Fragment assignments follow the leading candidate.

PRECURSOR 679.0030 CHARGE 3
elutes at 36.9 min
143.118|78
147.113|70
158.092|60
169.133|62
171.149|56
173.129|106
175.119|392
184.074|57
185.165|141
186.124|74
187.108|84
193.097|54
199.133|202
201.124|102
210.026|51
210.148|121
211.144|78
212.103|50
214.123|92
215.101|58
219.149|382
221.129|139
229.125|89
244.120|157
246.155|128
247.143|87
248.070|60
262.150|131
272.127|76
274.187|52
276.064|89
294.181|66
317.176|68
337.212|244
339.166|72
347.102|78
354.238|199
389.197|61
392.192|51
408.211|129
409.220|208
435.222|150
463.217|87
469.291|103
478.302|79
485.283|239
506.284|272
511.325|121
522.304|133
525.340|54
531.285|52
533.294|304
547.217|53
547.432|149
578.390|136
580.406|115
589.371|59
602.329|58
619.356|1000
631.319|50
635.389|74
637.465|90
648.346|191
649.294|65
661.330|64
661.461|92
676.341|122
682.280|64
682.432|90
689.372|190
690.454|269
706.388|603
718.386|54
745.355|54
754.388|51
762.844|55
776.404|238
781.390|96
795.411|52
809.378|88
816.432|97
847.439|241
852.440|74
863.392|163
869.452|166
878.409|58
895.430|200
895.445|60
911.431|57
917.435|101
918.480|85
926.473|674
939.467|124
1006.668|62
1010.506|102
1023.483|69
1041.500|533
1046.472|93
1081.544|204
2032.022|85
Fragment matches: y1 = 175.119; y2 = 246.155; y3 = 409.220; y4 = 522.304; y5 = 619.356; y6 = 706.388; y7 = 869.452; y8 = 926.473; y9 = 1041.500; b2 = 247.143; b7 = 781.390; b8 = 895.430; y1-NH3 = 158.092; y3-NH3 = 392.192; y5-NH3 = 602.329; y9-H2O = 1023.483; b8-NH3 = 878.409; a2 = 219.149
Candidate: FVDKYGANVDGYSPIYAR - secure, 99%
Theoretical neutral mass: 2033.9847 Da; Error: +1.2 ppm; Bond coverage: 12 of 17

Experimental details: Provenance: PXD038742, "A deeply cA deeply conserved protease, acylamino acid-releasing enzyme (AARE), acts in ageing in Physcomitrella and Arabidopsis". Recorded for this sample: organism: Physcomitrella patens. The digestion used trypsin. Acquisition was done on Q Exactive.